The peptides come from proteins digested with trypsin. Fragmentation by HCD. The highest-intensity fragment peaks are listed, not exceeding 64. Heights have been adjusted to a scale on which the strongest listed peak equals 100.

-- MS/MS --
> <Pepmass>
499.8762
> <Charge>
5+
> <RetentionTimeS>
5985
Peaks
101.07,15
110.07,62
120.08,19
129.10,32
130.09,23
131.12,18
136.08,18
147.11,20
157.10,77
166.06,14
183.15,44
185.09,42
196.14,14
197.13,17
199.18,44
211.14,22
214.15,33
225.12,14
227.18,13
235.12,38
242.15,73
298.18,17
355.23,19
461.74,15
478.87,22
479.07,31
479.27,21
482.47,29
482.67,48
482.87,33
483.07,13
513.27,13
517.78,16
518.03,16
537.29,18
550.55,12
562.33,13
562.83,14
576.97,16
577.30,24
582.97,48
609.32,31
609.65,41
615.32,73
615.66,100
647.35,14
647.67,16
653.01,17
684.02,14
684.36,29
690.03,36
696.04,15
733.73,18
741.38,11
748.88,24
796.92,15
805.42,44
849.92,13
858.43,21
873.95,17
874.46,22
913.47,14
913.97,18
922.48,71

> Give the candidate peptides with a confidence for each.
1. SPLLQLPHIEEDNLRRVSNHK - 0.99

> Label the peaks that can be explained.
y1 = 147.11 | y9++ = 562.33 | y11++ = 684.36 | y12++ = 748.88 | y13++ = 805.42 | y13+++ = 537.29 | y14++ = 873.95 | y14+++ = 582.97 | y15++ = 922.48 | y15+++ = 615.32 | y16+++ = 653.01 | y20^5 = 482.47 | b2 = 185.09 | b3 = 298.18 | y1-H2O = 129.10 | y1-NH3 = 130.09 | y13-NH3++ = 796.92 | y15-H2O++ = 913.47 | y15-NH3++ = 913.97 | a2 = 157.10 | int(LLQ) = 355.23 | immonium Q = 101.07 | immonium H = 110.07 | y20^5 isotope = 482.67 | y20^5 2nd isotope = 482.87 | y20^5 3rd isotope = 483.07 | y9++ isotope = 562.83 | y15+++ isotope = 615.66 | y14++ isotope = 874.46